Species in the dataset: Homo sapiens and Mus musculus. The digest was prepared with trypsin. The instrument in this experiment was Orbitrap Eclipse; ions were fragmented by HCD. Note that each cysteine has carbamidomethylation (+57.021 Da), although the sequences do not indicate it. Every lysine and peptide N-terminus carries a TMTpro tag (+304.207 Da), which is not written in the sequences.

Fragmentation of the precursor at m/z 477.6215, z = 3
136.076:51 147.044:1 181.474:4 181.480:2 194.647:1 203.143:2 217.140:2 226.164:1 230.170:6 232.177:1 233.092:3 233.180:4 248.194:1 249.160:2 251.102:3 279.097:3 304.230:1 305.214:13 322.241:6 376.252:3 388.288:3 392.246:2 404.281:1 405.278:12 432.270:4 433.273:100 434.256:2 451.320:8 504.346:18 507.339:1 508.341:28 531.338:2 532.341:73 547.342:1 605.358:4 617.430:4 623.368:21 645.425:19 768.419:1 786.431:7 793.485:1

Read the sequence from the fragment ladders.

The precursor appears at m/z 477.6215 with charge 3+; its neutral mass is 1429.843 Da.

The y ions, taken from the C-terminus, build up from water plus a proton (19.018):
y1 451.320: +432.302 = K(+304.21)
y2 508.341: +57.021 = G
y3 623.368: +115.027 = D
y4 786.431: +163.063 = Y
Mass difference, last y ion to MH+: 644.42 = a gap, not read here

From a start of one proton (1.007), the b ions read from the N-terminal end:
b1 433.273: +432.266 = Q with the terminal +304.21
b2 532.341: +99.068 = V
b3 645.425: +113.084 = L/I

Matched peptide: QVLYDGK. Calculated mass: 1429.843 Da. Telling L from I takes more than these masses.

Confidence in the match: 0.99
Peak identities:
136.076 imm Y
226.164 y1^2+
251.102 int(YD-CO)
279.097 int(YD)
305.214 tag ion
405.278 a1
433.273 b1
451.320 y1
504.346 a2
508.341 y2
532.341 b2
605.358 y3-H2O
617.430 a3
623.368 y3
645.425 b3
768.419 y4-H2O
786.431 y4